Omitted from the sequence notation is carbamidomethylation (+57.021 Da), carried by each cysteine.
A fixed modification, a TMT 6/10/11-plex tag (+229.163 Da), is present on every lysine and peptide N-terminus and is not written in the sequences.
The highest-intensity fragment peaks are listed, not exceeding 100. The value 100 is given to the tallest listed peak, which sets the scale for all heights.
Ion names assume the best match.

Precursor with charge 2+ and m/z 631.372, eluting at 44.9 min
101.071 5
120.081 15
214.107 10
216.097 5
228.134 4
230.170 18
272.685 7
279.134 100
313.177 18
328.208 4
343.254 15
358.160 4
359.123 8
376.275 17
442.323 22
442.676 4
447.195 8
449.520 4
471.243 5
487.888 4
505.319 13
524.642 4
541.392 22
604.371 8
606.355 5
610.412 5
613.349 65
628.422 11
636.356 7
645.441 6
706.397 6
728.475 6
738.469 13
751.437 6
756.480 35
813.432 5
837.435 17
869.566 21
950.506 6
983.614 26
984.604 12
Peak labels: 101.071: Imm-Q, 216.097: int. SQ, 228.134: int. LN, 230.170: whole tag, 279.134: y2+, 343.254: b1+, 442.323: b2+, 541.392: b3+, 610.412: b4-H2O+, 628.422: b4+, 738.469: b5-H2O+, 756.480: b5+, 869.566: b6+, 983.614: b7+
Candidate: LVVSQLNPY, probability 99%
Mods: only the fixed ones | Elemental formula: C56[13C]4H97N12[15N]O16 | Monoisotopic mass: 1260.7281 Da | Share of listed intensity explained: 53% | Backbone bonds with an ion: 7 of 8 | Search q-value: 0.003 | From protein: Adhesion G protein-coupled receptor L1 (Adgrl1, Q80TR1) | Location: 285-293 | Species: Mus musculus

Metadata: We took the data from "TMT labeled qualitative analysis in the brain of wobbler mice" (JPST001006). The sample analysed here came from Mus musculus. The study compares brain proteomes of wobbler mice, a model of amyotrophic lateral sclerosis (ALS), with wild-type littermates. Samples were TMT-labelled, pooled and fractionated at high pH; each run is one fraction of the pooled mixture. The sample: material: brain; tmt mix: wobbler and wild type; fraction: 5. Digestion protease: trypsin. What were the spectra measured on? Q Exactive.